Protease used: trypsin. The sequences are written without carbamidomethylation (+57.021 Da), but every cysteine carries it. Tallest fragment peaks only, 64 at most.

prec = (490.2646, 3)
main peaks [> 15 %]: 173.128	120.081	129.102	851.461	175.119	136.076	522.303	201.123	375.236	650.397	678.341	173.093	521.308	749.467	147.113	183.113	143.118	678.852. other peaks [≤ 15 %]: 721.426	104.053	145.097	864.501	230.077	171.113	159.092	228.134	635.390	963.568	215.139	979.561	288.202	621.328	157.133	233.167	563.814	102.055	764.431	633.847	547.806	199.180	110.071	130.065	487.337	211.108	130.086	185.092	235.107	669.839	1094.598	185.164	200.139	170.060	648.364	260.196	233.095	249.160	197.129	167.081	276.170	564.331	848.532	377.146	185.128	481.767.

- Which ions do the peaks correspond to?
  120.081 (immonium F), 851.461 (y7), 175.119 (y1), 522.303 (y4), 375.236 (y3), 678.341 (y11++), 228.134 (b2), 635.390 (y5), 979.561 (y8), 288.202 (y2), 621.328 (y10++), 563.814 (y9++), 102.055 (immonium E), 764.431 (y6), 211.108 (b2-NH3), 669.839 (y11-NH3++), 200.139 (a2), 377.146 (internal-NDF), 481.767 (y8-NH3++)

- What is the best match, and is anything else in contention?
  LNDFKSELFSLR [high, 99%]
Further peaks fit a co-eluting peptide: TVTAMDVVYALKR, charge 3, m/z 489.61; its peaks: 201.123 (b2), 487.337 (y4), 650.397 (y5), 749.467 (y6), 848.532 (y7), 1094.598 (y9)